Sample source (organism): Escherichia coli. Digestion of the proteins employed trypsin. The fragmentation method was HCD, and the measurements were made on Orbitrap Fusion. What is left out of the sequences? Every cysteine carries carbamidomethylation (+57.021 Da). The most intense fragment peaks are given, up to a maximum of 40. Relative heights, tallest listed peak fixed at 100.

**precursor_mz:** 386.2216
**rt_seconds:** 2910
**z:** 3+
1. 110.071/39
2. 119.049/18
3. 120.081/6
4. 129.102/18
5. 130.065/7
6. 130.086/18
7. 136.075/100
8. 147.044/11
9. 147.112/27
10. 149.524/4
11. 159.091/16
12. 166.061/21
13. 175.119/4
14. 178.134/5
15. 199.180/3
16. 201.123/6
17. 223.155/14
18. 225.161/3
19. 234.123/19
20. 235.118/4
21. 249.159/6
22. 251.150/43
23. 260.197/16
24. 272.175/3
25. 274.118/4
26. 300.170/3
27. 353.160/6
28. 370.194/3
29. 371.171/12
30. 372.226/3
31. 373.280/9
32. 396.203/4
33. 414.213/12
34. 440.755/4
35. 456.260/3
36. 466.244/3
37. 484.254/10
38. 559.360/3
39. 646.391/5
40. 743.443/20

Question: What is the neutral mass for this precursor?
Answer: It is 1155.643 Da, since (m/z − 1.00728) × 3 gives that value.

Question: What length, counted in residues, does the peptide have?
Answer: Length: 9 residues.

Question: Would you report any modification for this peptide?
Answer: No, nothing to report.

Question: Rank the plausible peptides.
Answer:
1. YLHPSWLLK, 99%

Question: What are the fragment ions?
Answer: 136.075 immonium Y, 251.150 LH internal, 110.071 immonium H, 147.112 y1, 743.443 y6, 129.102 y1-H2O, 130.086 y1-NH3, 260.197 y2, 159.091 immonium W, 223.155 LH-CO internal, 371.171 PSW internal, 414.213 b3, 484.254 PSWL internal, 373.280 y3, 353.160 PSW-H2O internal, 249.159 a2, 646.391 y5, 235.118 HP internal, 274.118 SW internal, 440.755 y7(2+), 396.203 b3-H2O, 272.175 WL-CO internal, 300.170 WL internal, 372.226 y6(2+), 559.360 y4

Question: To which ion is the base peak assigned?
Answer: The ion observed at m/z 136.075 is immonium Y. It represents the immonium ion of tyrosine.

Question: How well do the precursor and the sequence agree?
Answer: That is an error of -0.9 ppm, since the calculated m/z is 386.2220.